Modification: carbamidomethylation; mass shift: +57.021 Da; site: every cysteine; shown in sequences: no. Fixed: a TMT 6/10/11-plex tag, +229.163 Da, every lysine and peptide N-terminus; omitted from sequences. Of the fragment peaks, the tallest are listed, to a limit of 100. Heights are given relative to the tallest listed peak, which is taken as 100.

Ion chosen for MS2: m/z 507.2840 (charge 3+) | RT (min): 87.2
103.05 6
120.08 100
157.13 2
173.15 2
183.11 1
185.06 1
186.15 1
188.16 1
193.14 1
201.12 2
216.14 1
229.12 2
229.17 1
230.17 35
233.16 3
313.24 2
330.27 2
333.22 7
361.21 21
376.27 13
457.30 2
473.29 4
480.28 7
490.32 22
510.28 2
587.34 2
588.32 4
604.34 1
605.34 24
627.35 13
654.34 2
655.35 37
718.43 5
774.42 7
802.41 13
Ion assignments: {"y1": 376.27, "y2": 490.32, "y3": 605.34, "y4": 718.43, "b1": 361.21, "b3": 655.35, "b4": 802.41, "y2-NH3": 473.29, "y3-H2O": 587.34, "y3-NH3": 588.32, "a1": 333.22, "a2": 480.28, "a3": 627.35, "a4": 774.42, "int. LD-CO": 201.12, "int. LD": 229.12, "imm F": 120.08, "cleaved tag": 230.17}
First choice: MFFFLDNK 99%
Modified residues: only the fixed ones; Formula: C68[13C]8H112N12[15N]2O16S; Mass error: -0.6 ppm; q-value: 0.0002; From protein: Hemopexin (hpxa, A0A669C9W7); Location: 223-230; Organism: Oreochromis niloticus

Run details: This one is from Oreochromis niloticus niloticus. The sample: fraction: 10. The proteins were cleaved with trypsin. The instrument in this experiment was Q Exactive; ions were fragmented by HCD.